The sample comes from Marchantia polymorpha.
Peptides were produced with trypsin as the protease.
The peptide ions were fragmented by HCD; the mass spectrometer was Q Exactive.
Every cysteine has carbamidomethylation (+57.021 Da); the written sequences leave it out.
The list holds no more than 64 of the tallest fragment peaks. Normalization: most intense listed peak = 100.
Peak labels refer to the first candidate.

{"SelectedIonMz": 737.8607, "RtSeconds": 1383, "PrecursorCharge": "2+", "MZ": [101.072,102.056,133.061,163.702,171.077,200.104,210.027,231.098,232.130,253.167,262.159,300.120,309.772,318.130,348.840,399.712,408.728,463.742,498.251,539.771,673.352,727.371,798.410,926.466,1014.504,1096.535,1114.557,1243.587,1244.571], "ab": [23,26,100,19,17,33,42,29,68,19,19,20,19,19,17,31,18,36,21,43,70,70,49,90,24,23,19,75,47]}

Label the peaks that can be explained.
y_1 +N (133.061); y_2 +V (232.130); b_6 (727.371); b_7 +A (798.410); b_7(2+) (399.712); b_8 +Q (926.466); b_8(2+) (463.742); b_10 +ST (1114.557); b_11 +E (1243.587); b_2-NH3 (253.167); b_9-H2O(2+) (498.251); b_10-H2O (1096.535); int(AQ) (200.104); int(TE) (231.098); int(STE-H2O) (300.120); int(STE) (318.130); Imm-Q (101.072); Imm-E (102.056)

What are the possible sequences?
LRQEAEAQSTEVN - 0.99

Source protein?
SH3 domain-containing protein (AXG93_4201s1390, A0A176WAX3), residues 322 to 334; number of other genes with the same peptide: 1.

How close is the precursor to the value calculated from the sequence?
m/z calculated: 737.8603. Resulting error: +0.6 ppm.

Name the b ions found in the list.
b6, b7, b8, b10 and b11.